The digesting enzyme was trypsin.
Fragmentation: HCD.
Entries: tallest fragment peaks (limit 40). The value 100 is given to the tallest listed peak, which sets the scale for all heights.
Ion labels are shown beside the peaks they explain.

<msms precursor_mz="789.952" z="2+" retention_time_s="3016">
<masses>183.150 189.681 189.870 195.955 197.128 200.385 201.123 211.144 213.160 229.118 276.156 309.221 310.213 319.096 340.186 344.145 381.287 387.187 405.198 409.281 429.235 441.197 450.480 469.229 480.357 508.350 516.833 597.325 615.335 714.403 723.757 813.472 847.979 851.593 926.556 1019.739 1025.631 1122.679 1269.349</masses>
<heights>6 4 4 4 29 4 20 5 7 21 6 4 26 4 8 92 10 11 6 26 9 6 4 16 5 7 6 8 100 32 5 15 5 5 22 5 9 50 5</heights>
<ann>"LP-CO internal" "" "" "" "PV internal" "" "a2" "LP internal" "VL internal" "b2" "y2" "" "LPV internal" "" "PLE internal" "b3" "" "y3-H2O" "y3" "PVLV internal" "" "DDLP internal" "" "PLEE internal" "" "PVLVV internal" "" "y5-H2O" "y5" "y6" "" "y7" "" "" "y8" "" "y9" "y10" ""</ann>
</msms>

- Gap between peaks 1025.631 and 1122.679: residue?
  Here the gap is 97.048, a match for proline (P) with its residue mass of 97.053.

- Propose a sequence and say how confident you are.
  IDDLPVLVVPLEEK (confident)

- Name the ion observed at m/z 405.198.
  The peak at m/z 405.198 comes from y3, that is, the last 3 residues (EEK), charge 1+.

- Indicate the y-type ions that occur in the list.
  y2, y3, y5, y6, y7, y8, y9 and y10.

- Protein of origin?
  Gamma-glutamyl phosphate reductase (proA, Q8KCE9), residues 267 to 280.

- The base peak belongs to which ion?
  m/z 615.335: y5, the last 5 residues (PLEEK), charge 1+.